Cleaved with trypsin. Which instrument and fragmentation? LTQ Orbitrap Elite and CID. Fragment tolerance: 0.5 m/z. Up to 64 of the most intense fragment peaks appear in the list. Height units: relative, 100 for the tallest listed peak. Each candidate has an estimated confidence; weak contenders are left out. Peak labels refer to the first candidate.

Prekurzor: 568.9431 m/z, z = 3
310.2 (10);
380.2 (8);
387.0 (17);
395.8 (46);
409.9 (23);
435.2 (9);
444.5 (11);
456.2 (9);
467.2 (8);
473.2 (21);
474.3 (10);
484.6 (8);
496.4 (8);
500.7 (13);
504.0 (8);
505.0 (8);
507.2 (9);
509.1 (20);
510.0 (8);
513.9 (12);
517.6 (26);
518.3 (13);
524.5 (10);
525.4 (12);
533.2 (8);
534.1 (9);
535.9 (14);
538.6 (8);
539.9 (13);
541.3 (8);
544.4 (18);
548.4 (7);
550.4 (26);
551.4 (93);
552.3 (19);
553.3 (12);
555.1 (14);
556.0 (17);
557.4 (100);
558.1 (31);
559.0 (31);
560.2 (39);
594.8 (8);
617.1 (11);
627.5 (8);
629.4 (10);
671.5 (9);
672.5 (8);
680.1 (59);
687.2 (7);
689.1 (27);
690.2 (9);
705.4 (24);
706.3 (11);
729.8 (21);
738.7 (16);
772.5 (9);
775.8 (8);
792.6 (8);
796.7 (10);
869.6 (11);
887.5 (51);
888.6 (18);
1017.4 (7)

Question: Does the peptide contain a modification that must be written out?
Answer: Yes, the peptide has oxidation on M5.

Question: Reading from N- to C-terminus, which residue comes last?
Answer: Lysine, K.

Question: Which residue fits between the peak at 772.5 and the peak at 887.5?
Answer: The peaks are 115.0 apart, matching aspartate (D) with residue mass 115.0.

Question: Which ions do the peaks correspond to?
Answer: 310.2 -> y2, 473.2 -> y3, 671.5 -> y5, 772.5 -> y6, 387.0 -> y6 2+, 887.5 -> y7, 444.5 -> y7 2+, 500.7 -> y8 2+, 689.1 -> y11 2+, 738.7 -> y12 2+, 705.4 -> b6, 409.9 -> b7 2+, 467.2 -> b8 2+, 617.1 -> b11 2+, 560.2 -> b5-NH3, 687.2 -> b6-H2O, 1017.4 -> b9-NH3, 706.3 -> b6 13C, 888.6 -> y7 13C

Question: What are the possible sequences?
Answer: DNVTM(ox)QIDTVVYYK (99%)

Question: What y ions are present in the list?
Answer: y2, y3, y5, y6, y7, y8, y11 and y12.

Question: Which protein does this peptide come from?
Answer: Protein modulating protease activity (qmcA, A0AAX3H0L9), residues 80 to 93; it is shared, with other genes numbering 3.

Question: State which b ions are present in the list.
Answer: b6, b7, b8 and b11.

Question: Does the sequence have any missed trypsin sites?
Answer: No site was missed.